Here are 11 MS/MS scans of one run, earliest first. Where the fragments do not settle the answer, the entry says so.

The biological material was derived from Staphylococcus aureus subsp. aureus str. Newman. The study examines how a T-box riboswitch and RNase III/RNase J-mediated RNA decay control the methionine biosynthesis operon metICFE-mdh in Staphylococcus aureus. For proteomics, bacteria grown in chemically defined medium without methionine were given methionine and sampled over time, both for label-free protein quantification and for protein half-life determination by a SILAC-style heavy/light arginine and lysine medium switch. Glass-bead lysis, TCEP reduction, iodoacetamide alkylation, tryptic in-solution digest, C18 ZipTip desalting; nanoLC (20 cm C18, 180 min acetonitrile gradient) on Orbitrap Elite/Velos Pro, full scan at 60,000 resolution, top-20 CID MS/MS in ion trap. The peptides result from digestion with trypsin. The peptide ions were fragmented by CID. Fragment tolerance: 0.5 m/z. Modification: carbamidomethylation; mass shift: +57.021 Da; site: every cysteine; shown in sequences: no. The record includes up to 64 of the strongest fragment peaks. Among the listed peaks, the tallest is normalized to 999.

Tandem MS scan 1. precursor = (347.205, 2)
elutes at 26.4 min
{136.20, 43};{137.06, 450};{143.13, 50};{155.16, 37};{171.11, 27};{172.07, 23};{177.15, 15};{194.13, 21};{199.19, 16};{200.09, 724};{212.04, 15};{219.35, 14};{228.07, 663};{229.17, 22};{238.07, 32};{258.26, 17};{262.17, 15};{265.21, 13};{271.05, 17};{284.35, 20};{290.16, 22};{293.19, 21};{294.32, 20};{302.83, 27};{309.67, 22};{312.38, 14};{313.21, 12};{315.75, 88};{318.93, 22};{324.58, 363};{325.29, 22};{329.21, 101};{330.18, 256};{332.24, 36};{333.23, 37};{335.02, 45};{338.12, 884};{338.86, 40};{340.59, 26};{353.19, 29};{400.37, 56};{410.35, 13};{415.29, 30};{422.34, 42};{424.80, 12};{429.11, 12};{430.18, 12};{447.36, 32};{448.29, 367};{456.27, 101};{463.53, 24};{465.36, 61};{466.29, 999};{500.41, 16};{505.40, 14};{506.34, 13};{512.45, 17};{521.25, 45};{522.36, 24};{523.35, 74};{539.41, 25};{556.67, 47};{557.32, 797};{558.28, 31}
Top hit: AVGVDPK(+8) [favoured, 65%]
Annotated peaks: y4+ 466.29, p-H2O++ 338.12, a3+ 200.09, b3+ 228.07, y1-H2O+ 137.06, y5+ 523.35, a2+ 143.13, b6-H2O+ 521.25, y1+ 155.16, b2+ 171.11, b6+ 539.41

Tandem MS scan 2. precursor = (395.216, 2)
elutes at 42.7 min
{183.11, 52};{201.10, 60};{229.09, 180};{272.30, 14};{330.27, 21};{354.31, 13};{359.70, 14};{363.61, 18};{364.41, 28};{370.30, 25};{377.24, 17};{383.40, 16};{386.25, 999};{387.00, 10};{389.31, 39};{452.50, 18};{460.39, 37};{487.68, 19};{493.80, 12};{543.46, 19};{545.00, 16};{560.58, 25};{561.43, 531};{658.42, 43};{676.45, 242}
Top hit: IDTASFK(+8) [secure, 99%]
Bonds covered: 4 of 6 | Order taken from the database: S5-K7
Annotated peaks: p-H2O++ 386.25, y5+ 561.43, y6+ 676.45, b2+ 229.09, a2+ 201.10, y6-H2O+ 658.42, y3+ 389.31, y4+ 460.39, b3+ 330.27

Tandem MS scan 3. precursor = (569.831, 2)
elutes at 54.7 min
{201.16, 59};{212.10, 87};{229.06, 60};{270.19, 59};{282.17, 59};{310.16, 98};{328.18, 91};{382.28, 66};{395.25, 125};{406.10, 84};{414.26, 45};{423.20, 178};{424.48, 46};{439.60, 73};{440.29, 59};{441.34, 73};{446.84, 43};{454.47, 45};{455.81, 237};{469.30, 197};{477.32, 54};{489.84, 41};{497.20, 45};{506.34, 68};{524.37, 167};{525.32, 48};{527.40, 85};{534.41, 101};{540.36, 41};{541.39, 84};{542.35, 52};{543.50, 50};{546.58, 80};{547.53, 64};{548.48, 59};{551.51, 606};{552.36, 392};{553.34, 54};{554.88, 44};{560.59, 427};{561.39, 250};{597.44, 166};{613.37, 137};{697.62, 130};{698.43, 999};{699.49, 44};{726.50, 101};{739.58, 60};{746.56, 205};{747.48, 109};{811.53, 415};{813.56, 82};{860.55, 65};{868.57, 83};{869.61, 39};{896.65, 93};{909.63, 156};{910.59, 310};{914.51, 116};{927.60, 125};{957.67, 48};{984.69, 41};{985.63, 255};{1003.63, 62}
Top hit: EVVITQSGIGK(+8) [secure, 99%]
Bonds covered: 8 of 10 | Order taken from the database: E1-V2, G8-I9
Annotated peaks: y7+ 698.43, p-H2O++ 560.59, y8+ 811.53, y9+ 910.59, y9++ 455.81, y5+ 469.30, b5-H2O+ 524.37, y6+ 597.44, b9-H2O+ 909.63, b9+ 927.60, b3-H2O+ 310.16, b3+ 328.18, y2+ 212.10, b4+ 441.34, y4+ 382.28, b7-H2O+ 739.58, b2+ 229.06, a2+ 201.16, b5+ 542.35, b5-H2O+ iso1 525.32, y7+ iso1 699.49, b10+ 984.69

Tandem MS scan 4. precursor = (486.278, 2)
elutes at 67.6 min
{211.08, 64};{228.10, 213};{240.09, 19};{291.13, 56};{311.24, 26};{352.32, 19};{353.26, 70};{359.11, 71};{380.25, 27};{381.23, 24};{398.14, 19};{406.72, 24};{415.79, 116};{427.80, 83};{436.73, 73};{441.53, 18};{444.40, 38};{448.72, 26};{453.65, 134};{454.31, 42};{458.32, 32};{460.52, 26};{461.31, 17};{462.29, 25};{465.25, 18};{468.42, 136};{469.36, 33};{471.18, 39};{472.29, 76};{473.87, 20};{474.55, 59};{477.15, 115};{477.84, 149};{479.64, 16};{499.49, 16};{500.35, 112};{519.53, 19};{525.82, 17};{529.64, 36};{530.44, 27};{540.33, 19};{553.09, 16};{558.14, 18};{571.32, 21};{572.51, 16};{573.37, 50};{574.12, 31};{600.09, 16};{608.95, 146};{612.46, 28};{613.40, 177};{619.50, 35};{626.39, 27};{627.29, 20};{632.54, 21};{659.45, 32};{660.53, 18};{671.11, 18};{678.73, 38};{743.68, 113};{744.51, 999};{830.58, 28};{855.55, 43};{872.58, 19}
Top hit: VQMIFPTK(+8) [secure, 99%]
Bonds covered: 5 of 7 | Order taken from the database: P6-K8
Annotated peaks: y6+ 744.51, b2+ 228.10, y5+ 613.40, p-H2O++ 477.15, y4+ 500.35, y7-H2O++ 427.80, b4+ 472.29, y7++ 436.73, b3+ 359.11, y3+ 353.26, b2-NH3+ 211.08, y7-NH3+ 855.55, b4-H2O+ 454.31

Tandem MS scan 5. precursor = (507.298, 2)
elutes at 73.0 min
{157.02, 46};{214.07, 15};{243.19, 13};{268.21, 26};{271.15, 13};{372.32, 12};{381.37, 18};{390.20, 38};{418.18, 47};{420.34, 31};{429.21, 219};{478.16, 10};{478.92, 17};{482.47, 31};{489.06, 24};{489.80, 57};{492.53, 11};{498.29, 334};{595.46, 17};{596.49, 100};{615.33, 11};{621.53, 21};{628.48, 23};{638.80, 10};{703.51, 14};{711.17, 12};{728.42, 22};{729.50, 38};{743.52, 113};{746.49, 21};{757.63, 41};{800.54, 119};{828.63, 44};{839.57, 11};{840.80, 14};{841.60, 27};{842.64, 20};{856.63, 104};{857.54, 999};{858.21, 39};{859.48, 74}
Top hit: GVGGFNTILK(+8) [secure, 99%]
Bonds covered: 7 of 9 | Order taken from the database: G1-V2, T7-I8
Annotated peaks: y8+ 857.54, p-H2O++ 498.29, y8++ 429.21, y7+ 800.54, y6+ 743.52, y5+ 596.49, b9+ 859.48, b5+ 418.18, b2+ 157.02, b8-NH3+ 729.50, a5+ 390.20, y8-H2O++ 420.34, y4+ 482.47, b9-H2O+ 841.60, y2+ 268.21, b8-H2O+ 728.42, b8+ 746.49

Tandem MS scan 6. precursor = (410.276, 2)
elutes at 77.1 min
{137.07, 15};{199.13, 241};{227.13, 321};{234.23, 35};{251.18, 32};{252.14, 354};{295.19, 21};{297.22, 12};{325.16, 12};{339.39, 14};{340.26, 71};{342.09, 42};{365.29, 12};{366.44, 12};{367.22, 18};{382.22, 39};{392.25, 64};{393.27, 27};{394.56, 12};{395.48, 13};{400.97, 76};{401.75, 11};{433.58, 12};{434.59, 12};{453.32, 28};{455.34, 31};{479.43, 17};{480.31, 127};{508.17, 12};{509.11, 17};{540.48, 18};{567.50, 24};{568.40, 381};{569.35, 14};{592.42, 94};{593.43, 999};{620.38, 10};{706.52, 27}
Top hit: LLLIDPK(+8) [secure, 99%]
Bonds covered: 5 of 6 | Order taken from the database: P6-K7
Annotated peaks: y5+ 593.43, b5+ 568.40, y2+ 252.14, b2+ 227.13, a2+ 199.13, y4+ 480.31, b3+ 340.26, y2-H2O+ 234.23, b4+ 453.32, y6+ 706.52, y3+ 367.22, b5+ iso1 569.35

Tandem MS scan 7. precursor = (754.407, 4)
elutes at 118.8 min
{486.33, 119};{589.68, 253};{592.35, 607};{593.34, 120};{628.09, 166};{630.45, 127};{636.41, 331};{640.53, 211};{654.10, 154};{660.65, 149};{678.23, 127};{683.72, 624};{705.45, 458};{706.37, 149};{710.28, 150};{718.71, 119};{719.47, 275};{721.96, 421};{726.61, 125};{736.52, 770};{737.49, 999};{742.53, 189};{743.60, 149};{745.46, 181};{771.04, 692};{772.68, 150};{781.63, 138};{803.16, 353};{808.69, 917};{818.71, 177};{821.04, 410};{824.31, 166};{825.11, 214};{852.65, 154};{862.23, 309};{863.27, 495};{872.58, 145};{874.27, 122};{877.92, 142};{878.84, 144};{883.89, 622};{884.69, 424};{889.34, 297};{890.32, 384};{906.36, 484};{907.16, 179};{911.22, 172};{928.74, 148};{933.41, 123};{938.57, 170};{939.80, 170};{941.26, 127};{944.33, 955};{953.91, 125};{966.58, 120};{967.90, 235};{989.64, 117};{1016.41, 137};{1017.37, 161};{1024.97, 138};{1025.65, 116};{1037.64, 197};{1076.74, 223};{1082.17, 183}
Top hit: VR(+10)QDK(+8)EPLK(+8)PNPDLSYAANFLYMLR(+10) [uncertain, 50%]; or VR(+10)QDK(+8)EPIK(+8)PNPDLSYAANFLYMLR(+10) [uncertain, 50%]
Annotated peaks, assuming the first: b24+++ 944.33, b21+++ 808.69, y12++ 736.52, b20+++ 771.04, y4+ 592.35, y5+ 705.45, b19+++ 721.96, y10++ or b16+++ 636.41, y8+ 1037.64, b19++ 1082.17, y6+ 852.65, b13++ 772.68, y5+ iso1 706.37, b15++ 872.58, b18++ 1024.97, y7+ or b8-H2O+ 966.58, y4+ iso1 593.34, b17++ 989.64

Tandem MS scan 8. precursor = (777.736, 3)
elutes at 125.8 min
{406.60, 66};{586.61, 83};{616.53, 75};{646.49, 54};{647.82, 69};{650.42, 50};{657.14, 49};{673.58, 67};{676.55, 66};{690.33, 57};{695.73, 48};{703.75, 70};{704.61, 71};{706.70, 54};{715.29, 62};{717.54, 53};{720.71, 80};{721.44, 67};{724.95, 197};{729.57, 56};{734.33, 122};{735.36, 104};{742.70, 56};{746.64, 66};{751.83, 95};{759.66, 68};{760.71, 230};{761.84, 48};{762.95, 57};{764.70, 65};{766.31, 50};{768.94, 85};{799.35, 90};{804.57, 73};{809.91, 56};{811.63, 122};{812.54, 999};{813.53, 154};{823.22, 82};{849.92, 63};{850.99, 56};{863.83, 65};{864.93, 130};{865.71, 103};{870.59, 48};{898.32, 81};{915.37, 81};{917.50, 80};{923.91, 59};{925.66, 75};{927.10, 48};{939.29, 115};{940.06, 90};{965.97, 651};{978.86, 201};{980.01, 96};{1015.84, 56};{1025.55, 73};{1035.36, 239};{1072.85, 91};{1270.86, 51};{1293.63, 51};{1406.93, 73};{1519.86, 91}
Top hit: MMINIMK(+8)PEYFIPVQGEFK(+8) [secure, 99%]
Bonds covered: 11 of 18 | Order taken from the database: N4-I5, P8-Y10, Q15-E17, F18-K19
Annotated peaks: y7+ 812.54, y17++ 1035.36, b12++ 760.71, y16++ 978.86, y7+ iso1 813.53, y14++ 864.93, b6+ 734.33, b12-H2O++ or b12-NH3++ 751.83, y9+ 1072.85, b12+ 1519.86, y13++ 799.35, y5+ 616.53, y8+ 925.66, b11+ 1406.93, y6+ 715.29, b17++ 1015.84, b7+ 870.59

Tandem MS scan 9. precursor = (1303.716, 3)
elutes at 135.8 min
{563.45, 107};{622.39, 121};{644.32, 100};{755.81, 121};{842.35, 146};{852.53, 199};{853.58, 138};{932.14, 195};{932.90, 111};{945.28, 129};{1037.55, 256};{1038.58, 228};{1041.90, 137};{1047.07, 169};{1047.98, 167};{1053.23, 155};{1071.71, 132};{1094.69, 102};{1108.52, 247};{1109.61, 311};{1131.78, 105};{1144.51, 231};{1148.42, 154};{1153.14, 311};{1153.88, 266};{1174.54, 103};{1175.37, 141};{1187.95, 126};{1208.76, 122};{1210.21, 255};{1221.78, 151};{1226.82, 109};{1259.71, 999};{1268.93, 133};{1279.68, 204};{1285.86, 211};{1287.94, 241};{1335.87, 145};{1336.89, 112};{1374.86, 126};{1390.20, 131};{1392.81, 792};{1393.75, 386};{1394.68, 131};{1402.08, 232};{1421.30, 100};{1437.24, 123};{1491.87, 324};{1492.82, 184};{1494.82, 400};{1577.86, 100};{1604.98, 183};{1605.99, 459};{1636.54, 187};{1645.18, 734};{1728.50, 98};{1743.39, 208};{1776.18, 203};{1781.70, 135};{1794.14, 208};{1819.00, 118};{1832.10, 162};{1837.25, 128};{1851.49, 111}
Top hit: VAVAGGIK(+8)PDTIK(+8)DIVAESPDLVIVGGGIANADDPVEAAK(+8) [probable, 90%]
Bonds covered: 13 of 39 | Order taken from the database: V1-I12, K13-I15, V16-E18, S19-D21, L22-V23, N31-A32, P35-K40
Annotated peaks: b25++ 1259.71, y15+ 1392.81, b15+ 1494.82, y15+ iso1 1393.75, y16+ 1491.87, b23++ 1153.14, y10+ 1037.55, y11+ 1108.52, b26++ 1287.94, b18+ 1794.14, y36-H2O++ or b18-H2O+ 1776.18, y8+ 852.53, y16+ iso1 1492.82, y17+ 1604.98, b21++ 1047.07, y12+ 1221.78, y14+ or b28-H2O++ 1335.87, y8+ iso1 853.58, y28++ 1390.20, b30++ 1437.24, y6+ 622.39, b22-H2O++ 1094.69

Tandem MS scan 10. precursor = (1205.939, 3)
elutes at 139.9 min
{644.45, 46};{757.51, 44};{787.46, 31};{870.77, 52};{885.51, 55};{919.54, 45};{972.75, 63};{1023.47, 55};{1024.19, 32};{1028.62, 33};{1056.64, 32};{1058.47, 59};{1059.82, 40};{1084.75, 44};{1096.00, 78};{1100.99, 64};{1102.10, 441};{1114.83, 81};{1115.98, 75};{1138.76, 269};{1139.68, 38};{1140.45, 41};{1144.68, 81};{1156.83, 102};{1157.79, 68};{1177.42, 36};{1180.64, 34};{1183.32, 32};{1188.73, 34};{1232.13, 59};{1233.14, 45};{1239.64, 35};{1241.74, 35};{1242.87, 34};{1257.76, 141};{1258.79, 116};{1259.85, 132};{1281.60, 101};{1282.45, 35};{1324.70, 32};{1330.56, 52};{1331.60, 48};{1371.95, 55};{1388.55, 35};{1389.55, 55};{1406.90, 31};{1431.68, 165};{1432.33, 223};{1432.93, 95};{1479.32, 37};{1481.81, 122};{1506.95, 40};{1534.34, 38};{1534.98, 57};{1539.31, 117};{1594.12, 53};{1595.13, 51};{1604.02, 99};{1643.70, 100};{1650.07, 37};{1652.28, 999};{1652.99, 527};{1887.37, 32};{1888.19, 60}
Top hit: VSQPEDVSNVVSFLAGK(+8)DSDYITGQTIIVDGGMR(+10) [probable, 90%]
Bonds covered: 8 of 33 | Order taken from the database: V1-V7, S8-V10, V11-S12, L14-I22, G24-I27, V29-R34
Annotated peaks: y27++ 1431.68, y12+ 1257.76, y12+ iso1 1258.79, y11+ 1156.83, y24++ 1281.60, y21++ or b21-H2O++ 1114.83, y11+ iso1 1157.79, y6+ 644.45, y7+ 757.51, y12-H2O+ 1239.64, b12+ 1241.74, b13+ 1388.55, b12+ iso1 1242.87

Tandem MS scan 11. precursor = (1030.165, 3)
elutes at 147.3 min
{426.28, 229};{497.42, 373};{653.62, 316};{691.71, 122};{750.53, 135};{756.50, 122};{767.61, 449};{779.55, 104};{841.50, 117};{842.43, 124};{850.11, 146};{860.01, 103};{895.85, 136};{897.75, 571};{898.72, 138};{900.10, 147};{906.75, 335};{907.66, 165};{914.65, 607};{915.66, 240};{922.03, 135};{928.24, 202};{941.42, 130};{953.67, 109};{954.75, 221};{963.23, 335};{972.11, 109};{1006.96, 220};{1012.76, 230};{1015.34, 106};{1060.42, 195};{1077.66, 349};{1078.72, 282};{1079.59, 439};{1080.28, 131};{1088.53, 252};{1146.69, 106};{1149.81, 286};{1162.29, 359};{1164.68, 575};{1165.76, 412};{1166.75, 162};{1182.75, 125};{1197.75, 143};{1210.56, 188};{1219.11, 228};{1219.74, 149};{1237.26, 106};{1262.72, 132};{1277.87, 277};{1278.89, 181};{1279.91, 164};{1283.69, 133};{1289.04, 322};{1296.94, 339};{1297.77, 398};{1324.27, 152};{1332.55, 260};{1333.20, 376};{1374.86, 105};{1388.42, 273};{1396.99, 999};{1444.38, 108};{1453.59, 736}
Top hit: SAHASENADEALNALDAMISYFNGVAQLR(+10) [probable, 90%]
Bonds covered: 9 of 28 | Order taken from the database: S1-A14, L15-M18, G24-V25, Q27-R29
Annotated peaks: y8+ 914.65, y10+ 1164.68, y7+ 767.61, y10+ iso1 1165.76, y4+ 497.42, y9+ 1077.66, b25++ 1296.94, b18++ 906.75, b19++ 963.23, y6+ 653.62, y9+ iso1 1078.72, y11+ 1277.87, b26++ 1332.55, y8+ iso1 915.66, y3+ or a5+ 426.28, y11+ iso1 1278.89, y7-NH3+ or b8-H2O+ 750.53, b14++ 691.71, y10-H2O+ 1146.69